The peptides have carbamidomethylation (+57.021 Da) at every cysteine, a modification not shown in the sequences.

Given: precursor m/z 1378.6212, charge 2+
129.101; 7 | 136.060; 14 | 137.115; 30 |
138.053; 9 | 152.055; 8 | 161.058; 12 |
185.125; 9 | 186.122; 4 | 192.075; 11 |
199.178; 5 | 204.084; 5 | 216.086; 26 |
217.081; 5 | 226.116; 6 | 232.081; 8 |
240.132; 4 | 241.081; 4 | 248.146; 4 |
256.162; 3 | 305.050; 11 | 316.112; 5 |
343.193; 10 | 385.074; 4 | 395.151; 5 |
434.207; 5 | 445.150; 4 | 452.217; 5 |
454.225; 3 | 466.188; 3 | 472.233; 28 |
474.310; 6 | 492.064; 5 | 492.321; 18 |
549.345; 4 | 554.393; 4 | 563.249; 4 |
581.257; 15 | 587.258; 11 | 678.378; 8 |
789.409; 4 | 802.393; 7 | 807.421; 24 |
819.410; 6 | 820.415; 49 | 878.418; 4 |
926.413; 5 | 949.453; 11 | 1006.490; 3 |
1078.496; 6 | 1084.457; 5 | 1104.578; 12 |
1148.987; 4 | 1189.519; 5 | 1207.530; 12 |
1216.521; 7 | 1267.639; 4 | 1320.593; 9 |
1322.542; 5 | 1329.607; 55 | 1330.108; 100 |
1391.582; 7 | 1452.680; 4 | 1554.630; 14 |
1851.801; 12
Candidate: LLK(+8)EGEEPTVYS(ph)DEEEPK(+8)DESAR(+10)
Confidence: very high, 99%
Other contenders: none
Modified residues: a heavy SILAC label on K3, phosphorylation on S12, a heavy SILAC label on K18 and a heavy SILAC label on R23
Formula: C94[13C]18H177N20[15N]8O49P
Error: -1.6 ppm
Source protein: Membrane-associated progesterone receptor component 1 (PGRMC1, O00264)
Protein positions: 170-192
Organism: Homo sapiens
Neutral mass: 2755.228 Da
Order taken from the database: L1-E4, P8-V10, P17-K18
Fragment ions:
129.101; 7 ? | 136.060; 14 ? | 137.115; 30 ? |
138.053; 9 ? | 152.055; 8 ? | 161.058; 12 ? |
185.125; 9 y1 | 186.122; 4 ? | 192.075; 11 ? |
199.178; 5 a2 | 204.084; 5 ? | 216.086; 26 ? |
217.081; 5 int(ES) | 226.116; 6 ? | 232.081; 8 ? |
240.132; 4 ? | 241.081; 4 ? | 248.146; 4 ? |
256.162; 3 y2 | 305.050; 11 ? | 316.112; 5 int(EGE) |
343.193; 10 y3 | 385.074; 4 ? | 395.151; 5 ? |
434.207; 5 ? | 445.150; 4 int(EGEE) | 452.217; 5 int(K(+8)EGE) |
454.225; 3 y4-H2O | 466.188; 3 ? | 472.233; 28 y4 |
474.310; 6 b4-H2O | 492.064; 5 ? | 492.321; 18 b4 |
549.345; 4 b5 | 554.393; 4 ? | 563.249; 4 ? |
581.257; 15 ? | 587.258; 11 y5 | 678.378; 8 b6 |
789.409; 4 b7-H2O | 802.393; 7 y7-H2O | 807.421; 24 b7 |
819.410; 6 ? | 820.415; 49 y7 | 878.418; 4 ? |
926.413; 5 y16-H3PO4++ | 949.453; 11 y8 | 1006.490; 3 ? |
1078.496; 6 y9 | 1084.457; 5 ? | 1104.578; 12 b10 |
1148.987; 4 ? | 1189.519; 5 y10-H2O | 1207.530; 12 y10 |
1216.521; 7 y21-H3PO4++ | 1267.639; 4 b11 | 1320.593; 9 ? |
1322.542; 5 y11 | 1329.607; 55 p-H3PO4++ | 1330.108; 100 p-H3PO4++ 13C |
1391.582; 7 y12-H3PO4 | 1452.680; 4 ? | 1554.630; 14 y13-H3PO4 |
1851.801; 12 y16-H3PO4

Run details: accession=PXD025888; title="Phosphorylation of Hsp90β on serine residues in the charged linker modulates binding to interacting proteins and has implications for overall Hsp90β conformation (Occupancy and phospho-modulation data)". Source species: Homo sapiens. The mass spectrometer was Orbitrap Fusion.